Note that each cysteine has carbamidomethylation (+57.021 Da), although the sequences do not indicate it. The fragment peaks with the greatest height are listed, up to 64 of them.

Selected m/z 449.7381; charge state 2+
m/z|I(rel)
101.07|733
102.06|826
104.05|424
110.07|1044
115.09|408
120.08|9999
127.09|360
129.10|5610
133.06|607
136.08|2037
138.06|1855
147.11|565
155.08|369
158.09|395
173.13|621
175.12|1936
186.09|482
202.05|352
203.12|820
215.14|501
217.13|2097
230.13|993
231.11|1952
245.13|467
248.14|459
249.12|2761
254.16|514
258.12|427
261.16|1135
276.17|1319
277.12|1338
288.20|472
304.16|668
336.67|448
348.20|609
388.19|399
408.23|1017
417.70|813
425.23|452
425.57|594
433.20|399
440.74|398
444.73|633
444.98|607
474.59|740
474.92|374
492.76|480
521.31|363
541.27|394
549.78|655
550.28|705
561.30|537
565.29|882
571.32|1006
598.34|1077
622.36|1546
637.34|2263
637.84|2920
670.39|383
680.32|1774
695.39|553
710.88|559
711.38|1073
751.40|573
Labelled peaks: 133.06 y1 +N, 261.16 y2 +K, 408.23 y3 +F, 521.31 y4 +L, 622.36 y5 +T, 751.40 y6 +E, 277.12 b2 +FE, 249.12 a2, 440.74 parent-H2O^2, 102.06 imm E, 120.08 imm F
Potential peptides:
- FETLFKN | highly likely
Theoretical neutral mass: 897.4596 Da
Error: +2.3 ppm
Bond coverage: 6 of 6
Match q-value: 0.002
Order not fixed by the main ion series: none

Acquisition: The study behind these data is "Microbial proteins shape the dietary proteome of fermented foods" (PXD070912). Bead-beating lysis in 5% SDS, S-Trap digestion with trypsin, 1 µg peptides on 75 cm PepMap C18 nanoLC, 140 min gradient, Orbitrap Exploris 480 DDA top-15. Sample details: material: tempeh; extract: SDS lysate, S-Trap tryptic peptides. Cleavage enzyme: trypsin. Instrument: Orbitrap Exploris 480 (fragmentation by HCD).